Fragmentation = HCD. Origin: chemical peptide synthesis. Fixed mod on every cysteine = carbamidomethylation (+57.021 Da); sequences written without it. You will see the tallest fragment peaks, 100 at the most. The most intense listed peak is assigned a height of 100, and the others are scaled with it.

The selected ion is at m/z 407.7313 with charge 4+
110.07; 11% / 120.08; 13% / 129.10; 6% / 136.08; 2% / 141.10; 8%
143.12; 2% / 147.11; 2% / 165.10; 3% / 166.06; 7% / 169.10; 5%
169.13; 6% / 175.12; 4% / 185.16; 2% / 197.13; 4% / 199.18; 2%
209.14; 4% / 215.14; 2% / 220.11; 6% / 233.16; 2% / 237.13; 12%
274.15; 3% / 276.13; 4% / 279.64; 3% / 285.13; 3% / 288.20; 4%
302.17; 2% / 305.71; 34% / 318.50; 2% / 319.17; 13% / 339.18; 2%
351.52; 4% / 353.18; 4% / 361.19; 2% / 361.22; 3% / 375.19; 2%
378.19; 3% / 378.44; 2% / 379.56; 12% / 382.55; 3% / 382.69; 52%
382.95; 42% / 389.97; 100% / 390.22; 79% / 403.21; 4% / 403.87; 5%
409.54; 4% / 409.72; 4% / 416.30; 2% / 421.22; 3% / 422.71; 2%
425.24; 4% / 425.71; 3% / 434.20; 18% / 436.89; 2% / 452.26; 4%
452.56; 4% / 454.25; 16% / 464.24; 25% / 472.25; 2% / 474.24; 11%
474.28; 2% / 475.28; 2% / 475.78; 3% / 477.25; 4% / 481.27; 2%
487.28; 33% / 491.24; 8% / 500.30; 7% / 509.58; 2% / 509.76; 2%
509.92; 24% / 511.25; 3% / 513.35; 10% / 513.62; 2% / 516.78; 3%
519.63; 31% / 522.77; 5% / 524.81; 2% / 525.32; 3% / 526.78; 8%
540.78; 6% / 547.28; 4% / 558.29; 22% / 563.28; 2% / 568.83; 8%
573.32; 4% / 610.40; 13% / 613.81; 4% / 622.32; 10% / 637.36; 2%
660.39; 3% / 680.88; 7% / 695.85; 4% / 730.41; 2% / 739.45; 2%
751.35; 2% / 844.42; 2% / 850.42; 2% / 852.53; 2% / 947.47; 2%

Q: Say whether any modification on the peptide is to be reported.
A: None to report.

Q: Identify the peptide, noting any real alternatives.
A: APVSHHFLEPPKIR - firm

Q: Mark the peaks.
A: 175.12 = y1; 288.20 = y2; 416.30 = y3; 513.35 = y4; 610.40 = y5; 305.71 = y5^2+; 739.45 = y6; 852.53 = y7; 500.30 = y8^2+; 568.83 = y9^2+; 379.56 = y9^3+; 637.36 = y10^2+; 425.24 = y10^3+; 680.88 = y11^2+; 454.25 = y11^3+; 730.41 = y12^2+; 487.28 = y12^3+; 519.63 = y13^3+; 389.97 = y13^4+; 169.10 = b2; 509.76 = b9^2+; 558.29 = b10^2+; 361.22 = y6-18^2+; 141.10 = a2; 421.22 = PVSH internal; 110.07 = imm(H); 120.08 = imm(F); 390.22 = y13^4+ M+1